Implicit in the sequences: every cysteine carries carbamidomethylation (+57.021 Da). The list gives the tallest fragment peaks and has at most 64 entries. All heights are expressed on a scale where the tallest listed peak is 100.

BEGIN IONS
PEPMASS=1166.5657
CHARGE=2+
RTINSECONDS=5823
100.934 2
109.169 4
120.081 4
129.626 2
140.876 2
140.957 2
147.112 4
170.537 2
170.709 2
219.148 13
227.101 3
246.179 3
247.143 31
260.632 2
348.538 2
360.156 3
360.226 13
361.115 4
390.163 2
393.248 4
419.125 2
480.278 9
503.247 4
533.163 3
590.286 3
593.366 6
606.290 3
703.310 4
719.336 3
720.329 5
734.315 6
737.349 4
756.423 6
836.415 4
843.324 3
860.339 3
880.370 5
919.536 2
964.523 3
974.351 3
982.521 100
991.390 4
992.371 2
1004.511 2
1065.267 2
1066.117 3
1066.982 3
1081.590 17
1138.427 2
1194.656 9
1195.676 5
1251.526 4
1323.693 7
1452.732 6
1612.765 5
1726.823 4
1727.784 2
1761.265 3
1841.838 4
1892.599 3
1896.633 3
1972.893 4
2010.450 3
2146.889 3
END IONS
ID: VFIMDNCEELVPEYLSFVK
Chance of being right: 99%
Alternative assignments: none
Modifications: only the fixed ones
Molecular formula: C107H162N22O32S2
Calculated monoisotopic mass: 2331.1167 Da
Precursor mass error: +0.1 ppm
Matched intensity: 79%
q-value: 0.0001
Precursor neutral mass: 2331.117 Da
Order not shown by the fragments: V1-F2, P12-E13
Peak identities: 982.521 is y8 | 247.143 is b2 | 1081.590 is y9 | 360.226 is b3 | 219.148 is a2 | 480.278 is y4 | 1194.656 is y10 | 1323.693 is y11 | 593.366 is y5 | 756.423 is y6 | 1452.732 is y12 | 1612.765 is y13 | 720.329 is b6 | 880.370 is b7 | 120.081 is immonium F | 1841.838 is y15 | 393.248 is y3 | 1251.526 is b10 | 1972.893 is y16 | 703.310 is b6-NH3 | 147.112 is y1 | 503.247 is internal-PEYL | 361.115 is internal-MDN | 1726.823 is y14 | 737.349 is internal-PEYLSF | 991.390 is b8-H2O | 246.179 is y2 | 360.156 is internal-IMD | 606.290 is b5 | 964.523 is y8-H2O | 227.101 is internal-PE | 533.163 is internal-NCEE | 992.371 is b8-NH3 | 1138.427 is b9 | 390.163 is internal-PEY

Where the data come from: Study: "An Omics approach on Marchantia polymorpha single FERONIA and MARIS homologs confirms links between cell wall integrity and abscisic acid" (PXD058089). Species sampled: Marchantia polymorpha. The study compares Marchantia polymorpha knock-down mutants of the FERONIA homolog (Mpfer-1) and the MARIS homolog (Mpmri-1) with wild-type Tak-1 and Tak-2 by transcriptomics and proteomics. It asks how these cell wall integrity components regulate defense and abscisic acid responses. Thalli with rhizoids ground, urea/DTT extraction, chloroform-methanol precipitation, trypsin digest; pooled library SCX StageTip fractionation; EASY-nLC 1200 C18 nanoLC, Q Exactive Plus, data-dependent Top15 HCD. The sample: run type: fraction series; material: thallus with rhizoids; pooled conditions: Tak-1, Tak-2, Mpfer-1, Mpmri-1; extract: strong cation exchange fractionation; fraction: SCX fraction 6. The proteins underwent trypsin digestion. Tandem mass spectra were obtained on Q Exactive Plus by means of HCD fragmentation.